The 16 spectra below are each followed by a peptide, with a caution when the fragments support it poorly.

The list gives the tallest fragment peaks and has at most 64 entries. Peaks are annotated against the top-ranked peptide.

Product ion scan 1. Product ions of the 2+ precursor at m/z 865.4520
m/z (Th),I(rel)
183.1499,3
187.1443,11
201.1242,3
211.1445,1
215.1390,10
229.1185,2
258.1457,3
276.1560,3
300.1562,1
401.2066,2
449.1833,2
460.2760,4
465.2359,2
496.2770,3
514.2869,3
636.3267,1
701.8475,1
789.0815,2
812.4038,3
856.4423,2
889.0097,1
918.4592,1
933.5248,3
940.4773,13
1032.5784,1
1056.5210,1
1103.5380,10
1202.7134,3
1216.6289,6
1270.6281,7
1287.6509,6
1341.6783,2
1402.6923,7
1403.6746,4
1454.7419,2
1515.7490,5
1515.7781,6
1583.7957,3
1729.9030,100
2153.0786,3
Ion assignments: 187.14 is a2, 201.12 is int(ID-28), 215.14 is b2, 229.12 is int(ID), 258.15 is y2-18, 276.16 is y2, 300.16 is int(IDA), 460.28 is y4, 496.28 is b5-18, 514.29 is b5, 701.85 is y12^2, 856.44 is p-18^2, 940.48 is y8, 1103.54 is y9, 1216.63 is y10, 1270.63 is b11, 1287.65 is y11, 1341.68 is b12, 1402.69 is y12, 1454.74 is b13, 1515.78 is y13, 1583.80 is b14, 1729.90 is p
Interpretation: TLIDALYPFVDALEK, carrying a sodium ion in place of a proton (+21.982 Da) at an undetermined site [very likely]

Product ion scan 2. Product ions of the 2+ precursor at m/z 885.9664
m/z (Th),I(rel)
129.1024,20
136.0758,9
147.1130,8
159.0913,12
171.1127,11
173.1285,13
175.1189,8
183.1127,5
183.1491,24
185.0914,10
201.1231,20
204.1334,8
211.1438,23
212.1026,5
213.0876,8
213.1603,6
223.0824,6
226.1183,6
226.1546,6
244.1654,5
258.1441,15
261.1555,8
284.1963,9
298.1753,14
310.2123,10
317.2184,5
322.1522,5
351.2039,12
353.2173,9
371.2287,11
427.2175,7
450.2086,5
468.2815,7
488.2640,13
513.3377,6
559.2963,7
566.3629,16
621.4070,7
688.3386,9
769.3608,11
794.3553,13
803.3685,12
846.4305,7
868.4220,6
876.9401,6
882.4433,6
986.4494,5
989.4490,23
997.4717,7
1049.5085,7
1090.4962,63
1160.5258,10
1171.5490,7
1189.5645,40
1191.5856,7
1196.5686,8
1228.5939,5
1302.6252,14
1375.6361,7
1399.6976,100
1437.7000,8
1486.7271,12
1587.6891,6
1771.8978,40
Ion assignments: 129.10 is y1-18, 147.11 is y1, 159.09 is immonium W, 171.11 is b2, 173.13 is int(LS-28), 183.11 is int(LS-18), 183.15 is int(PI-28), 185.09 is int(SP), 201.12 is int(LS), 204.13 is y2, 211.14 is int(PI), 213.16 is int(IV), 258.14 is int(GLS), 284.20 is b3, 298.18 is int(LSP), 310.21 is int(PIV), 351.20 is y3, 353.22 is b4-18, 371.23 is b4, 468.28 is b5, 488.26 is y4, 559.30 is y5, 688.34 is y6, 803.37 is y7, 989.45 is y8, 1090.50 is y9, 1171.55 is y10-18, 1189.56 is y10, 1399.70 is y12, 1486.73 is y13
Interpretation: IGLSPIVTWDEAHFGK selected as M+1 [near certain]
Explained intensity: 65%
Bonds covered: 14 of 15
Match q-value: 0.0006
Order not fixed by the main ion series: I1-G2

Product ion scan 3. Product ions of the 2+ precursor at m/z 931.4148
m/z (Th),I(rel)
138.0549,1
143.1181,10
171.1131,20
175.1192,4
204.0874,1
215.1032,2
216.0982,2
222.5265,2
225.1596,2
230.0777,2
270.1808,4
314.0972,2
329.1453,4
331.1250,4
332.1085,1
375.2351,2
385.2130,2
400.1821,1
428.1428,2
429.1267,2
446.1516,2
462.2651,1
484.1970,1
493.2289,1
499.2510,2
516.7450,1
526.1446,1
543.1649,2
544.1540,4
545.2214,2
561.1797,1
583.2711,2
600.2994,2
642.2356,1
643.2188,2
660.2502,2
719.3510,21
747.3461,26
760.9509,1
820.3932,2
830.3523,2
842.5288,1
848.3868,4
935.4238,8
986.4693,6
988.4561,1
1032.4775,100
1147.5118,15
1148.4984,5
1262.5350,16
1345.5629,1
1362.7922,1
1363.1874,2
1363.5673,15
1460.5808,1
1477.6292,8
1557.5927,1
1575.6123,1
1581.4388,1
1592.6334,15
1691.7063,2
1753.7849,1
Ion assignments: 143.12 is a2, 171.11 is b2, 175.12 is y1, 215.10 is int(VD), 216.10 is int(NT), 230.08 is int(DN), 270.18 is b3, 314.10 is int(TDD-18), 329.15 is int(VDN), 331.13 is int(DNT), 332.11 is int(TDD), 375.24 is y3, 385.21 is b4, 446.15 is int(DNTD), 462.27 is y4, 499.25 is b5, 516.75 is y9^2, 583.27 is b6-17, 600.30 is b6, 719.35 is y6, 820.39 is y7, 830.35 is b8, 935.42 is y8, 1032.48 is y9, 1147.51 is y10, 1262.54 is y11, 1345.56 is y12-18, 1363.57 is y12, 1460.58 is y13-17, 1477.63 is y13, 1575.61 is y14-17, 1592.63 is y14, 1691.71 is y15
Interpretation: AVVDNTDDPS[Formyl]TPC[Carbamidomethyl]STVR [likely]; else AVVDNTDDPST[Formyl]PC[Carbamidomethyl]STVR [long shot]
The doubt is over which residue is modified.

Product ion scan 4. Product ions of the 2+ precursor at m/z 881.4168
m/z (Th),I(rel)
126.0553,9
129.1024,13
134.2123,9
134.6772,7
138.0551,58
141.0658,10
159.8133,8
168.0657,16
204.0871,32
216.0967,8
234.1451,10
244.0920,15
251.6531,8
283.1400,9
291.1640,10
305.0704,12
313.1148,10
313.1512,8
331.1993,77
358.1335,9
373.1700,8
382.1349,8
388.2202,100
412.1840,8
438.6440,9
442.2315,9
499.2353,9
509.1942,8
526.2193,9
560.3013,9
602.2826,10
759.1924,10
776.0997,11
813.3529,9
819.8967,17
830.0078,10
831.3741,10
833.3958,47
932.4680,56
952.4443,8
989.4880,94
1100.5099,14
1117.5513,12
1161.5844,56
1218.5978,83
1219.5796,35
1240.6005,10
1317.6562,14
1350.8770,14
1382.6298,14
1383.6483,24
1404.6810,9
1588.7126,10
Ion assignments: 129.10 is y1-18, 216.10 is a3, 234.15 is y2, 244.09 is b3, 313.15 is int(QPS), 331.20 is y3, 358.13 is b4, 373.17 is int(VD[Carbamidomethyl]T), 442.23 is y4-17, 526.22 is b6-18, 560.30 is y5, 813.35 is b9-17, 833.40 is y7, 932.47 is y8, 989.49 is y9, 1100.51 is y10-17, 1117.55 is y10, 1218.60 is y11, 1317.66 is y12, 1404.68 is y13
Interpretation: ADGNSVTQGVD[Carbamidomethyl]TTQPSK [likely]

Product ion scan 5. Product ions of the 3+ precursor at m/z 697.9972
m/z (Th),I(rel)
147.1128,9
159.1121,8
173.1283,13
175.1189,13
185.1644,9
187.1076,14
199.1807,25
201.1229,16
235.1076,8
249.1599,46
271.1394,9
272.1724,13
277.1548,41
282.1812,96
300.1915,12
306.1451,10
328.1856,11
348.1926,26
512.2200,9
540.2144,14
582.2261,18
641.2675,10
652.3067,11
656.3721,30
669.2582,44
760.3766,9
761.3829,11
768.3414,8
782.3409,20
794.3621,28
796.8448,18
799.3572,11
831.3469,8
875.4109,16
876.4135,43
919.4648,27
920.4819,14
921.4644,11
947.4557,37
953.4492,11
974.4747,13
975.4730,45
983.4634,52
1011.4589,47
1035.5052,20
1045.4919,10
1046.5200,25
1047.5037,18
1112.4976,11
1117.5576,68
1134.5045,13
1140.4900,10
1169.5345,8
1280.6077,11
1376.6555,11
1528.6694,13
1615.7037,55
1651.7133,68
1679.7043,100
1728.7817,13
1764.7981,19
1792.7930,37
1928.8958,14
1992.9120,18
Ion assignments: 159.11 is a2, 175.12 is y1, 187.11 is b2, 282.18 is b3-18, 300.19 is b3, 652.31 is y6, 768.34 is y15^2, 782.34 is y7-17, 796.84 is y16^2, 831.35 is y17-18^2, 919.46 is y9-64, 953.45 is y19^2, 983.46 is y9, 1112.50 is y10, 1528.67 is y16-64, 1615.70 is y17-64, 1679.70 is y17, 1792.79 is y18, 1992.91 is y20
Interpretation: VSLISGGGS[Formyl]GHEPSFSSM[Oxidation]VGR [toss-up]; else VSLISGGGSGHEPS[Formyl]FSSM[Oxidation]VGR [long shot]
The doubt is over which residue is modified.

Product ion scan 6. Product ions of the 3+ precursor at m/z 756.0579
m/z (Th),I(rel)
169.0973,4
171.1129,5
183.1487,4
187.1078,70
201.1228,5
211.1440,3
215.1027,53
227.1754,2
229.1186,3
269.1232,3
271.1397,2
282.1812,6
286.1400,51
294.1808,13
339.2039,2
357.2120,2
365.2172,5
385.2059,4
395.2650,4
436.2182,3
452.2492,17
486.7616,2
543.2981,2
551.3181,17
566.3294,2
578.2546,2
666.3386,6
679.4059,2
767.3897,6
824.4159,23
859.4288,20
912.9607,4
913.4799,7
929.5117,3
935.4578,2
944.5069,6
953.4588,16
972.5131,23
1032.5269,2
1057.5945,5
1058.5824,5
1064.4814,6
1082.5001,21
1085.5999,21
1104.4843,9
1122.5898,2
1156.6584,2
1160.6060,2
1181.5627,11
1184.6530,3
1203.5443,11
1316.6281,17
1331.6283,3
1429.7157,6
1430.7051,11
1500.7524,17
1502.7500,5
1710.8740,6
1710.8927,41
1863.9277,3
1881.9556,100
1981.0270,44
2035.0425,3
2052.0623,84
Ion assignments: -
Interpretation: not identified

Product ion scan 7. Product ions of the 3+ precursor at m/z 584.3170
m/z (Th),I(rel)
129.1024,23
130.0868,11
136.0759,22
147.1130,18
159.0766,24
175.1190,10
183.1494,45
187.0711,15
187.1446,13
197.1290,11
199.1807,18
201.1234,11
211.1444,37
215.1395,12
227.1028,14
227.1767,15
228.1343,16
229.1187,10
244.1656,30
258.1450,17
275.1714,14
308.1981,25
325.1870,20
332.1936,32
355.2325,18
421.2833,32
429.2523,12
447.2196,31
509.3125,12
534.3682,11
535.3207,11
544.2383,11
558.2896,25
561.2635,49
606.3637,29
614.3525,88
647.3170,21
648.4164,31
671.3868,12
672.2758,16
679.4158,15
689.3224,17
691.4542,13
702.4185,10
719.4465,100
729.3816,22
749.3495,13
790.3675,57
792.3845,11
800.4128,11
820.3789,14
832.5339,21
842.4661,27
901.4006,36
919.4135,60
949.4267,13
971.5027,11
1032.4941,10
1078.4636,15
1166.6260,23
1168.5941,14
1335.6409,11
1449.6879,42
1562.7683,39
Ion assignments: 129.10 is y1-18, 130.09 is y1-17, 147.11 is y1, 183.15 is a2, 199.18 is int(IL-28), 211.14 is b2, 227.18 is int(IL), 228.13 is int(LN), 258.15 is y2-17, 275.17 is y2, 308.20 is b3, 332.19 is y3, 421.28 is b4, 447.22 is y4, 509.31 is int(PILNA), 534.37 is b5, 535.32 is int(PPILN), 544.24 is y5-17, 561.26 is y5, 606.36 is int(PPILNA), 648.42 is b6, 689.32 is y6, 691.45 is a7, 702.42 is b7-17, 719.45 is b7, 790.37 is y7, 832.53 is b8, 901.40 is y8-18, 919.41 is y8, 1032.49 is y9
Interpretation: LPPILNALETQNN[Deamidated]GQK [near certain]
Explained intensity: 55%
Bonds covered: 14 of 15
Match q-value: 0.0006
Order not fixed by the main ion series: L1-P2

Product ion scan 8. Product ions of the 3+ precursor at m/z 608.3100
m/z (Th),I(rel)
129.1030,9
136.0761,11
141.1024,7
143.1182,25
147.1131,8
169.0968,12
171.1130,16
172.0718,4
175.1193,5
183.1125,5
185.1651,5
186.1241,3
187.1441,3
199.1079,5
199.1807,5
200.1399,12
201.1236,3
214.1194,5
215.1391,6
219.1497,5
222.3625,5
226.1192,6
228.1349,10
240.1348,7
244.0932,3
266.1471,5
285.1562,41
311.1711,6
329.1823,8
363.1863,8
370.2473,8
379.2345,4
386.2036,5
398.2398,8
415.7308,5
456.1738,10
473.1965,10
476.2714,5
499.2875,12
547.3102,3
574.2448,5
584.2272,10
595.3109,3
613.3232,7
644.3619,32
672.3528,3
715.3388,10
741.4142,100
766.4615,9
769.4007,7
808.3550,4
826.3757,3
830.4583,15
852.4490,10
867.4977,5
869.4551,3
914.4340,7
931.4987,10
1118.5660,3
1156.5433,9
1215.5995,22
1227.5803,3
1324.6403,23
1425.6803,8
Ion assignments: 129.10 is y1-18, 141.10 is int(PA-28), 143.12 is a2, 147.11 is y1, 169.10 is int(PA), 171.11 is b2, 183.11 is int(LS-18), 186.12 is int(VN-28), 187.14 is int(IT-28), 199.11 is int(TP), 200.14 is int(NI-28), 201.12 is int(LS), 214.12 is int(VN), 215.14 is int(IT), 226.12 is int(QP), 228.13 is int(NI), 244.09 is int(DQ), 285.16 is b3, 311.17 is int(NIT-18), 329.18 is int(NIT), 363.19 is y3, 370.25 is a4, 379.23 is int(PPAL), 398.24 is b4, 456.17 is int(S[Formyl]DQP), 476.27 is y4, 499.29 is b5, 547.31 is y5, 584.23 is int(PAGS[Formyl]DQ), 595.31 is int(PPALSE), 644.36 is y6, 741.41 is y7, 852.45 is y8-17, 1156.54 is y11, 1227.58 is y12, 1324.64 is y13, 1425.68 is y14
Interpretation: AVNITPAGS[Formyl]DQPPALSEK [very likely]
Explained intensity: 71%
Bonds covered: 12 of 17
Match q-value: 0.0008
Order not fixed by the main ion series: A1-V2, G8-Q11, S16-E17

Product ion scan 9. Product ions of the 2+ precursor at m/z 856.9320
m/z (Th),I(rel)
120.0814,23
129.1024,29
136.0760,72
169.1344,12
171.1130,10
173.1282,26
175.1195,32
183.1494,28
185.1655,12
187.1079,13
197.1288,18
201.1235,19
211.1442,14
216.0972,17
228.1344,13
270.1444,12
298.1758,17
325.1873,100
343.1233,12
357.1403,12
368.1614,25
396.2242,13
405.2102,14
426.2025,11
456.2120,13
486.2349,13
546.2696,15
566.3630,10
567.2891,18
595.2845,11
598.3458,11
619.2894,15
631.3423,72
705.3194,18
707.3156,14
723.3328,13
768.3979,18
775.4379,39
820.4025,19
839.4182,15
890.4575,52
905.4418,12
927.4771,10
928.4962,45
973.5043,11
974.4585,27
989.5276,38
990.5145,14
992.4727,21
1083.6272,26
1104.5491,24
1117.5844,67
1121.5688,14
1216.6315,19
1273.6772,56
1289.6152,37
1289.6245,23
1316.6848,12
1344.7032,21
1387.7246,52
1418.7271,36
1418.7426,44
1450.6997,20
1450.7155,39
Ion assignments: 120.08 is immonium F, 136.08 is immonium Y, 175.12 is y1, 228.13 is int(AGV), 368.16 is b3, 405.21 is y3, 567.29 is a6, 595.28 is b6, 775.44 is y7, 890.46 is y8, 989.53 is y9, 1117.58 is y10, 1273.68 is y12, 1344.70 is y13
Interpretation: GFYAGVQVDGTVITER selected as M+1 [near certain]
Explained intensity: 30%
Bonds covered: 8 of 15
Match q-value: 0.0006
Order not fixed by the main ion series: G1-Y3, G5-V6, G10-I13, T14-E15

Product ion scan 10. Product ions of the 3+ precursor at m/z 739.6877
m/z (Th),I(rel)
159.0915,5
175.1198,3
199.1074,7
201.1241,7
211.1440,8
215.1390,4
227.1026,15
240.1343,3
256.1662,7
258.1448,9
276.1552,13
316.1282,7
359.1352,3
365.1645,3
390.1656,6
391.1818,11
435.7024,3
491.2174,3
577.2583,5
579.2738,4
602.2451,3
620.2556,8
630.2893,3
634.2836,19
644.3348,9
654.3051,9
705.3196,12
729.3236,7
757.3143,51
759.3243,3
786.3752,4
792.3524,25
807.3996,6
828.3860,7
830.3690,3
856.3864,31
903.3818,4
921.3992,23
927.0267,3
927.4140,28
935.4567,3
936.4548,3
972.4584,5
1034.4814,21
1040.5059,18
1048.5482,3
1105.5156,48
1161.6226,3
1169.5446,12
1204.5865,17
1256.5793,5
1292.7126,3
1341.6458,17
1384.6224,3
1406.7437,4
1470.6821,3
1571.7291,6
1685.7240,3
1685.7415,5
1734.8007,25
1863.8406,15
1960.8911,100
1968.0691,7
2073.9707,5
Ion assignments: 159.09 is immonium W, 199.11 is int(PE-28), 211.14 is int(LP), 227.10 is int(PE), 256.17 is b3, 258.14 is y2-18, 276.16 is y2, 359.14 is int(GWD), 390.17 is int(PEY), 391.18 is y3, 491.22 is int(PEYT), 577.26 is y4, 620.26 is int(PEYTE), 634.28 is y5, 654.31 is y17^3, 705.32 is y6, 757.31 is int(PEYTEH), 786.38 is y14^2, 792.35 is y7, 903.38 is y8-18, 921.40 is y8, 1034.48 is y9, 1105.52 is y10, 1204.59 is y11, 1341.65 is y12, 1470.68 is y13, 1571.73 is y14, 1734.80 is y15, 1863.84 is y16, 1960.89 is y17, 2073.97 is y18
Interpretation: AALPEYTEHVALESAGWDEK selected as M+1 [near certain]
Explained intensity: 70%
Bonds covered: 17 of 19
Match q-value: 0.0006
Order not fixed by the main ion series: E19-K20

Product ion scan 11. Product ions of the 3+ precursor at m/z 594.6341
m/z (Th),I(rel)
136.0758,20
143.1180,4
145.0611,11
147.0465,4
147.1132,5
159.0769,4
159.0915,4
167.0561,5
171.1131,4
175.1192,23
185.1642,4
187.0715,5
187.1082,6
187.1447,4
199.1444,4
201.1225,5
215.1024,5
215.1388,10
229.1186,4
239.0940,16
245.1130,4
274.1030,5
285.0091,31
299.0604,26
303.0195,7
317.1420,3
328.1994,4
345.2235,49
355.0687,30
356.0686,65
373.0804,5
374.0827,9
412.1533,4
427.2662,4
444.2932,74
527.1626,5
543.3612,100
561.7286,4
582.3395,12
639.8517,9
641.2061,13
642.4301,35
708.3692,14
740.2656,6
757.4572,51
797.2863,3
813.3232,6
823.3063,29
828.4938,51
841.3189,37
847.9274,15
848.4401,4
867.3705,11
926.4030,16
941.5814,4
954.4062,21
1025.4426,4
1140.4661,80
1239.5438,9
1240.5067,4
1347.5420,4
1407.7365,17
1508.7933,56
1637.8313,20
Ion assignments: 143.12 is int(GI-28), 145.06 is b2, 159.08 is int(GE-28), 171.11 is int(GI), 175.12 is y1, 187.07 is int(GE), 187.11 is int(DV-28), 187.14 is int(TI-28), 199.14 is int(VV), 201.12 is int(VT), 215.10 is int(DV), 215.14 is int(TI), 274.10 is b3, 328.20 is y3-17, 345.22 is y3, 427.27 is y4-17, 444.29 is y4, 543.36 is y5, 639.85 is y12^2, 641.21 is b6, 642.43 is y6, 740.27 is b7, 757.46 is y7, 813.32 is a8, 823.31 is b8-18, 828.49 is y8, 841.32 is b8, 847.93 is y16^2, 926.40 is a9, 941.58 is y9, 954.41 is b9, 1025.44 is b10, 1140.47 is b11, 1239.54 is b12, 1407.74 is y13, 1508.79 is y14, 1637.83 is y15
Interpretation: SGETEDVTIADVVVGIR and a sodium ion in place of a proton (+21.982 Da), position not fixed by the fragments [very likely]

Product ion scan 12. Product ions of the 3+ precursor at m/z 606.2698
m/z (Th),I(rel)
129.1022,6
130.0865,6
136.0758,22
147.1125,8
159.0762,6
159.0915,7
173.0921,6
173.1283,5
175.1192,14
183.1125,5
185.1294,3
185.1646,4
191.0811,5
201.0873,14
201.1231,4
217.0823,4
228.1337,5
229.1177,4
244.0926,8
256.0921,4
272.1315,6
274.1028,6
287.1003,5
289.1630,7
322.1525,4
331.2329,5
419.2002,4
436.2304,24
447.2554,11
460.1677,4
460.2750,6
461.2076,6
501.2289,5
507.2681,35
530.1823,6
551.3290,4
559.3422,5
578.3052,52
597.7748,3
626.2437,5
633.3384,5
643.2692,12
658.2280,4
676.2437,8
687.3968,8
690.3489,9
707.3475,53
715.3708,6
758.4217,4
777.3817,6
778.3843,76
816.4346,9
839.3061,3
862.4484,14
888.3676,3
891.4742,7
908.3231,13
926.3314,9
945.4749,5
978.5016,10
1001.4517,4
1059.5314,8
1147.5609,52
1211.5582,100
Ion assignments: -
Interpretation: no peptide assigned

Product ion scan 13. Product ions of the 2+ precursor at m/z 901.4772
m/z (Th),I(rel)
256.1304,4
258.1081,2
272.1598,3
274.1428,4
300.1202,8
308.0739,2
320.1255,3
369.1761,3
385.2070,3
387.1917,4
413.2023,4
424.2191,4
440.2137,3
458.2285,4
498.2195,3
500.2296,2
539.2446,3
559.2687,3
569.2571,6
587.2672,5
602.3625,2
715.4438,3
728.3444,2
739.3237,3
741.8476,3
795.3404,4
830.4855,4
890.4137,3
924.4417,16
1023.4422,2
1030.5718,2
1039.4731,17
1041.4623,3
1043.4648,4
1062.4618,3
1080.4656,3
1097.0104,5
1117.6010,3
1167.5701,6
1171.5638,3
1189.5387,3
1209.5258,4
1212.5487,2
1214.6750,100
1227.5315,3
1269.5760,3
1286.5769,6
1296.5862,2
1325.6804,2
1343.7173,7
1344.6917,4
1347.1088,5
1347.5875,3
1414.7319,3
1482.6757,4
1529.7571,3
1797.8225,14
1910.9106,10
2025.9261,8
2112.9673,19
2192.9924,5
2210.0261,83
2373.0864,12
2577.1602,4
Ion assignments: 258.11 is int(ADA), 272.16 is b3, 369.18 is b4-18, 385.21 is int(PSSL), 387.19 is b4, 440.21 is b5-18, 458.23 is b5, 559.27 is a6, 569.26 is b6-18, 587.27 is b6, 602.36 is y5, 715.44 is y6, 830.49 is y7, 1030.57 is y9, 1117.60 is y10, 1214.68 is y11, 1296.59 is b13-17, 1325.68 is y12-18, 1343.72 is y12, 1414.73 is y13, 1529.76 is y14
Interpretation: SLADAEPSSLDINTLVR selected as M+1 [near certain]
Explained intensity: 35%
Bonds covered: 9 of 16
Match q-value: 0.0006
Order not fixed by the main ion series: S1-A3, S9-L10, N13-R17

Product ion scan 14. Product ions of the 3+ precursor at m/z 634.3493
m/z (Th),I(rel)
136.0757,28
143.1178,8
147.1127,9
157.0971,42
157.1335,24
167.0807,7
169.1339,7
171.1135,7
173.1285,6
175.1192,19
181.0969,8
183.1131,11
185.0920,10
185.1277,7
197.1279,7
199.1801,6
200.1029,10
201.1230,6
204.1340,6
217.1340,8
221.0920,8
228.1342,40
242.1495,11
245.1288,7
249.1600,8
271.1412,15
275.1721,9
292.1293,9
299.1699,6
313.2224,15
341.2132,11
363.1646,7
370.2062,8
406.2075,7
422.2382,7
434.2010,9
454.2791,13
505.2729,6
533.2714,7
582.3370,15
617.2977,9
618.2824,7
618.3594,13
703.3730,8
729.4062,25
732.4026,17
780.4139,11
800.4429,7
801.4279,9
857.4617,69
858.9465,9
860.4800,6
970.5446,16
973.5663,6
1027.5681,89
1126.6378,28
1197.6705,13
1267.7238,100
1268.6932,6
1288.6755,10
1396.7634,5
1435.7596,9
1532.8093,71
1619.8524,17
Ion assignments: 136.08 is immonium Y, 143.12 is int(AV-28), 147.11 is y1, 157.10 is b2, 157.13 is int(AI-28), 171.11 is int(AV), 185.13 is int(AI), 200.10 is int(GAA), 221.09 is int(YG), 228.13 is b3, 242.15 is int(GAI), 271.14 is int(GAAA), 292.13 is int(YGA), 299.17 is int(AAVG), 313.22 is a4, 341.21 is b4, 363.16 is int(YGAA), 454.28 is y4, 582.34 is y6, 703.37 is b8, 729.41 is y7, 780.41 is y17^2, 800.44 is y8, 857.46 is y9, 970.54 is y10, 1027.57 is y11, 1126.64 is y12, 1197.67 is y13, 1268.69 is y14, 1396.76 is y16
Interpretation: VGAIYGAAAVGLGAFGAHGLK selected as M+1 [very likely]
Explained intensity: 56%
Bonds covered: 15 of 20
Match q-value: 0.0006
Order not fixed by the main ion series: V1-G2, G6-A7, G16-A17, H18-L20

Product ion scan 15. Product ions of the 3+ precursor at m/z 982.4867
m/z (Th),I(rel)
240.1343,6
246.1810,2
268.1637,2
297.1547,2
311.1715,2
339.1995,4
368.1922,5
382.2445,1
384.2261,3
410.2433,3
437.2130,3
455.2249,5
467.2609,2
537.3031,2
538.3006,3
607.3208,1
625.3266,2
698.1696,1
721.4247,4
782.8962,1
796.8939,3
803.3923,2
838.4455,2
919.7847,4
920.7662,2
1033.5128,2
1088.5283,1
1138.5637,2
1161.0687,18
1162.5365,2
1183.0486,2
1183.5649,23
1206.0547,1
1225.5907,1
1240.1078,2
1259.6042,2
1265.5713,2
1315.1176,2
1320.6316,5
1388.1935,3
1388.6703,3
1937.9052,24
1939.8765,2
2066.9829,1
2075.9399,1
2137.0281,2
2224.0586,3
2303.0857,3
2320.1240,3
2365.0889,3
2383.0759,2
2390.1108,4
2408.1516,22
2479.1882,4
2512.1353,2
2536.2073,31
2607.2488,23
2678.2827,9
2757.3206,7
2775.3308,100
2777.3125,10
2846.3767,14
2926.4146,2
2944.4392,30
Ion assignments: 240.13 is int(APA), 246.18 is y2, 268.16 is b3, 297.15 is int(PAAG), 311.17 is int(APAA), 339.20 is b4, 368.19 is int(PAAGA), 382.24 is a5, 384.23 is int(PSAK), 410.24 is b5, 455.22 is int(PAAGAS), 467.26 is b6, 537.30 is y5, 538.30 is b7, 607.32 is b8-18, 625.33 is b8, 721.42 is y7, 1033.51 is y18^2, 1161.07 is y21^2, 1183.56 is y11, 1240.11 is y23^2, 1259.60 is y24-18^2, 1320.63 is y12, 1388.19 is y27^2, 1937.91 is y17, 2137.03 is y19, 2224.06 is y20, 2303.09 is y21-18, 2390.11 is y22-18, 2408.15 is y22, 2479.19 is y23, 2536.21 is y24, 2607.25 is y25, 2678.28 is y26, 2757.32 is y27-18, 2775.33 is y27, 2846.38 is y28
Interpretation: VAPAAGASPSAKPQYTQHPM[Dioxidation]SDAIGSFVK [very likely]
Explained intensity: 80%
Bonds covered: 17 of 28
Order not fixed by the main ion series: P13-Q17, P19-D22, A23-I24, G25-F27, V28-K29

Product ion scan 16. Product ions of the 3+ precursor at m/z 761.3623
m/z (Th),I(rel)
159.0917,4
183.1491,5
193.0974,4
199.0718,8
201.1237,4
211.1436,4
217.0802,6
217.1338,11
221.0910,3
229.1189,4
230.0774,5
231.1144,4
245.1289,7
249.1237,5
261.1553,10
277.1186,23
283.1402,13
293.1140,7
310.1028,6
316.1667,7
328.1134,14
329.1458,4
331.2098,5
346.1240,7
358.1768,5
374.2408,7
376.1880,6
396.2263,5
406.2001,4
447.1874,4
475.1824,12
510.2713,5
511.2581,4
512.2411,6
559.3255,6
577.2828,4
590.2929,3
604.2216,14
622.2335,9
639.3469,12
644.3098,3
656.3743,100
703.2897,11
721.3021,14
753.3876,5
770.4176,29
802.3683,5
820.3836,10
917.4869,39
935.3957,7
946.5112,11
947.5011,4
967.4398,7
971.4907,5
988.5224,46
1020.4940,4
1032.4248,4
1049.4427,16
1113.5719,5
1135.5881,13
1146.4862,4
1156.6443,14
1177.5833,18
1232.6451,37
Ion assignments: 199.07 is b2-18, 201.12 is int(EV-28), 217.08 is b2, 217.13 is int(PF-28), 229.12 is int(EV), 230.08 is int(DN), 245.13 is int(PF), 249.12 is int(EF-28), 261.16 is y2, 277.12 is int(EF), 283.14 is int(PGQ), 316.17 is int(PFA), 328.11 is b3-18, 329.15 is int(VDN), 346.12 is b3, 358.18 is int(FEV-18), 374.24 is y3, 376.19 is int(FEV), 396.23 is int(PGQL), 475.18 is b4-18, 510.27 is int(PGQLN), 559.33 is y5, 604.22 is b5-18, 622.23 is b5, 639.35 is y6-17, 656.37 is y6, 703.29 is b6-18, 721.30 is b6, 753.39 is y7-17, 770.42 is y7, 802.37 is b7-18, 820.38 is b7, 917.49 is y8, 935.40 is b8, 971.49 is y9-17, 988.52 is y9, 1032.42 is b9-17, 1049.44 is b9, 1135.59 is y10, 1146.49 is b10, 1232.65 is y11
Interpretation: ESEFEVVDNPFAFNPGQLNK selected as M+1 [near certain]
Explained intensity: 80%
Bonds covered: 15 of 19
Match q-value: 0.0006
Order not fixed by the main ion series: E1-S2, F4-E5, G16-Q17, N19-K20

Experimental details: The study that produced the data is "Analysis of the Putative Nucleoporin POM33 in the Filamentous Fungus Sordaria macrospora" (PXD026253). Derived from Sordaria macrospora. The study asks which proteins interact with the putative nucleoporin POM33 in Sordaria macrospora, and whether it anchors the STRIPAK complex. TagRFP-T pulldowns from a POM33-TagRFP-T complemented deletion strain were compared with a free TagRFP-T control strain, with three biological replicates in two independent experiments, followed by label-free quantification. Digestion: trypsin. The mass spectrometer used for acquisition was Q Exactive HF. Multiply charged fragments may be listed at their singly charged m/z, since the data were charge-deconvoluted.